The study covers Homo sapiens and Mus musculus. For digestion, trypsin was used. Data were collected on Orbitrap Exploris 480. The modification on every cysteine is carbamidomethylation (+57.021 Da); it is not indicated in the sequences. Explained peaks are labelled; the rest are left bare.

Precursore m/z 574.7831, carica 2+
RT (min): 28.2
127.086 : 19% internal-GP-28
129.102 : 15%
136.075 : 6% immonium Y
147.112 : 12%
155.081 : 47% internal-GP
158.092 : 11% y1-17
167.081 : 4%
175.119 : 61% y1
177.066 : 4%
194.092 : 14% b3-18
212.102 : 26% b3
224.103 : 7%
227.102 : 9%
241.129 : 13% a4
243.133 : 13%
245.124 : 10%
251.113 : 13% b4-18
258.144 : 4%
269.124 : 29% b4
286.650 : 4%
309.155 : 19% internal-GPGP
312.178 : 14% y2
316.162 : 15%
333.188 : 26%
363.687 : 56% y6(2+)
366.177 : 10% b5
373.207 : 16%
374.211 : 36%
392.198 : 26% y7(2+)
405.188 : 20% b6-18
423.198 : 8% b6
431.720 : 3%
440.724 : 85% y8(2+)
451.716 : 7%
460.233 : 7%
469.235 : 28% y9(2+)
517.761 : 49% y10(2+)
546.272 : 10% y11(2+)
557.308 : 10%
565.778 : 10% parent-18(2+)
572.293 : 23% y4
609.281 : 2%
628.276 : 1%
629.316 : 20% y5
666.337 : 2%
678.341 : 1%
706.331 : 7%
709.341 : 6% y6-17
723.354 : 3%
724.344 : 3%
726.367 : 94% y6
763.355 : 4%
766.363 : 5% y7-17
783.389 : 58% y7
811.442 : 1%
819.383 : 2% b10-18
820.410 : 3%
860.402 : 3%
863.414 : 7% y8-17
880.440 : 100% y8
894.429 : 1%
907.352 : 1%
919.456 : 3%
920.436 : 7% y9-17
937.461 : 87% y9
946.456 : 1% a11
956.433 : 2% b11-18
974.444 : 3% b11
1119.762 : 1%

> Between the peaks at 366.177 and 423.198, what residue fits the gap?
Observed 57.021, residue mass 57.021, matched to glycine (G).

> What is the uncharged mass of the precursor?
Neutral mass: 1147.552 Da; formula: (m/z − 1.00728) × 2.

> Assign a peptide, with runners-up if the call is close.
GGPGPGPGPYHR, very strong

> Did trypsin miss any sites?
None were missed.

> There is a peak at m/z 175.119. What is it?
Peak at m/z 175.119, assigned y1: the last residue (R), charge 1+.

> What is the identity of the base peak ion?
m/z 880.440 is y8: the last 8 residues (PGPGPYHR), charge 1+.

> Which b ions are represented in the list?
b3, b4, b5, b6 and b11.